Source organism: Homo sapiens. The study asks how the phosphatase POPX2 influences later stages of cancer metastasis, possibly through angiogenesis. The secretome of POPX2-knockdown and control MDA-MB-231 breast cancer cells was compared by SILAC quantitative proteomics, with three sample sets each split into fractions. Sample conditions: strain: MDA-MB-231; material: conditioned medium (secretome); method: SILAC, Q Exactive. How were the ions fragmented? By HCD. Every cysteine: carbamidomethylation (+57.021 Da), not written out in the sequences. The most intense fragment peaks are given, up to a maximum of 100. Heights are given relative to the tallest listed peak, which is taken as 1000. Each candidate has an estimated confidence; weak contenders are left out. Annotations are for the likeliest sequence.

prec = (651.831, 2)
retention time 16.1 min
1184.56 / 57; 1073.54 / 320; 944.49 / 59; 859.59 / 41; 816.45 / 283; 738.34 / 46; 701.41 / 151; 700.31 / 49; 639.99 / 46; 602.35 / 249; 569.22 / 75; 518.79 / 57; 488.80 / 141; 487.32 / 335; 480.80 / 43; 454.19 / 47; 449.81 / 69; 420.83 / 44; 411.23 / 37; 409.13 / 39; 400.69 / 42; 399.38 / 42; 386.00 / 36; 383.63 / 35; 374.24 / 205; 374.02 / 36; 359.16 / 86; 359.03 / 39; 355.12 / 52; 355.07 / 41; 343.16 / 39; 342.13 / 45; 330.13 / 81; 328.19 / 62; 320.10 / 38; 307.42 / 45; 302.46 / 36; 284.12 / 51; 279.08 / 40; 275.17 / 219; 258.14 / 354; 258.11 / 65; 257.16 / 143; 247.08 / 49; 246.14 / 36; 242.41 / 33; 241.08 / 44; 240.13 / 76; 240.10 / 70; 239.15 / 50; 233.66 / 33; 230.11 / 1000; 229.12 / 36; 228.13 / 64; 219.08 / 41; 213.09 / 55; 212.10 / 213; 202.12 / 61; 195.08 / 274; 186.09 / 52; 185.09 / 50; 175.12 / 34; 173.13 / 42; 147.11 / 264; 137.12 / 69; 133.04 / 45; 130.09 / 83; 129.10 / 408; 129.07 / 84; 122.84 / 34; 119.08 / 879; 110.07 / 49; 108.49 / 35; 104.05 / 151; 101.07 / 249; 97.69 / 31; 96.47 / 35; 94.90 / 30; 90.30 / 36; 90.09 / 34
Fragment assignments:
101.07 → immonium Q
129.10 → y1-H2O
130.09 → y1-NH3
147.11 → y1
202.12 → a2
212.10 → b2-H2O
213.09 → b2-NH3
228.13 → internal-VQ
229.12 → internal-DL
230.11 → b2
240.10 → internal-QE-H2O
257.16 → y2-H2O
258.11 → internal-QE
258.14 → y2-NH3
275.17 → y2
328.19 → internal-VDL
330.13 → internal-DVD
342.13 → b3-NH3
343.16 → internal-QDV
359.16 → b3
374.24 → y3
487.32 → y4
602.35 → y5
701.41 → y6
816.45 → y7
1073.54 → y9
Best match: TQEQDVDLVQK - firm
Modified residues: none
Cleavages seen: 9 of 10
From protein: Interstitial collagenase (MMP1, P03956)
Taxon: Homo sapiens